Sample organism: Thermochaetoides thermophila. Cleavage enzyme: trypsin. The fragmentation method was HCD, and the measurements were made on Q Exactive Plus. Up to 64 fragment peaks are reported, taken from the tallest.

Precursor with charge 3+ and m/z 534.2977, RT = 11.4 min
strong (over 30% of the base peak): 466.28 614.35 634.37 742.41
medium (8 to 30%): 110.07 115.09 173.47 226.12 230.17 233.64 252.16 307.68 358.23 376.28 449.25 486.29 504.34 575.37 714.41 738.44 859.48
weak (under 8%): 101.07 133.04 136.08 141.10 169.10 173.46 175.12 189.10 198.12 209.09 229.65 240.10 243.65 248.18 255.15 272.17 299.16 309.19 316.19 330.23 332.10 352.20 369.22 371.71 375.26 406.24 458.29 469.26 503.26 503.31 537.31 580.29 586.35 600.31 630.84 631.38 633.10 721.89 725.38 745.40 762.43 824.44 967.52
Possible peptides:
- (+229.16)-QQQQPQPAPPPR: high, 99%
Elemental formula: C67[13C]4H114N21[15N]O20
Calculated mass: 1599.8684 Da
Matched intensity: 68%
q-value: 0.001
From protein: GTPase-activator protein for rho-like GTPases-like protein (CTHT_0057270, G0SCH7)
Protein positions: 618-629
Neutral mass: 1599.871 Da
Ions assigned: 101.07 (Q immonium); 141.10 (int. PA-28); 169.10 (int. PA); 175.12 (y1); 198.12 (int. QP-28); 226.12 (int. QP); 230.17 (intact tag); 233.64 (y4^2); 255.15 (y2-17); 272.17 (y2); 330.23 (a1); 352.20 (y3-17); 358.23 (b1); 369.22 (y3); 449.25 (y4-17); 458.29 (a2); 466.28 (y4); 469.26 (b2-17); 486.29 (b2); 537.31 (y5); 586.35 (a3); 614.35 (b3); 634.37 (y6); 714.41 (a4); 725.38 (b4-17); 742.41 (b4); 745.40 (y7-17); 762.43 (y7); 859.48 (y8); 967.52 (b6)